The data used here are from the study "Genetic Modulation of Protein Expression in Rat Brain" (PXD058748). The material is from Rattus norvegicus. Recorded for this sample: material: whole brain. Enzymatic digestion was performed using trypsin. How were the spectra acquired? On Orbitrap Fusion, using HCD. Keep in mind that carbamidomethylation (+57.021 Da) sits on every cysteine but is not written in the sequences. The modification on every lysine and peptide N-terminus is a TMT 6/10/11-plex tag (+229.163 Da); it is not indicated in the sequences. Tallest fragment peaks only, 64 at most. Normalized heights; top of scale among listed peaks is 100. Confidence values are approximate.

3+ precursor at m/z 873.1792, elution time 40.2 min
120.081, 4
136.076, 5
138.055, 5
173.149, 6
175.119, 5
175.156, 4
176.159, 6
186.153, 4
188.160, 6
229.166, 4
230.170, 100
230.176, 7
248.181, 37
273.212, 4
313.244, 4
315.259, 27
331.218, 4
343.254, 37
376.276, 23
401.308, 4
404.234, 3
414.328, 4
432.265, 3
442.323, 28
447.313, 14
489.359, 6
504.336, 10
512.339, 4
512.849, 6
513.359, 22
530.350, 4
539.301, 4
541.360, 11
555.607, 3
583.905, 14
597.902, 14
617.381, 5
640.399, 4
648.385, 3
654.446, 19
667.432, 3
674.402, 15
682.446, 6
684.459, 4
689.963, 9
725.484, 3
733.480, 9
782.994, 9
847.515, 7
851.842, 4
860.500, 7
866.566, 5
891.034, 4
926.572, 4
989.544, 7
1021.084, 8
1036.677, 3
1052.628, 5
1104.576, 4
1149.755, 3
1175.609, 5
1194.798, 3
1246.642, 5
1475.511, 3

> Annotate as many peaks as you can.
mz,ion
376.28,y1 +K
447.31,y2 +A
343.25,b1 +I
442.32,b2 +V
513.36,b3 +A
667.43,b5 +PG
512.85,b6^2+ +K
541.36,b7^2+ +G
1194.80,b8 +I
597.90,b8^2+
654.45,b9^2+ +L
689.96,b10^2+ +A
725.48,b11^2+ +A
782.99,b12^2+ +D
847.52,b13^2+ +E
891.03,b14^2+ +S
530.35,y3-CH4SO
617.38,y4-CH4SO
674.40,y5-CH4SO
860.50,y7-CH4SO
989.54,y8-CH4SO
1104.58,y9-CH4SO
1175.61,y10-CH4SO
1246.64,y11-CH4SO
504.34,b6-NH3^2+
315.26,a1
414.33,a2
851.84,parent-CH4SO^3+
512.34,int. PGK
682.45,int. PGKGI
230.17,intact tag

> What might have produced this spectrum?
IVAPGKGILAADESVGSM(ox)AK
Reliability: very strong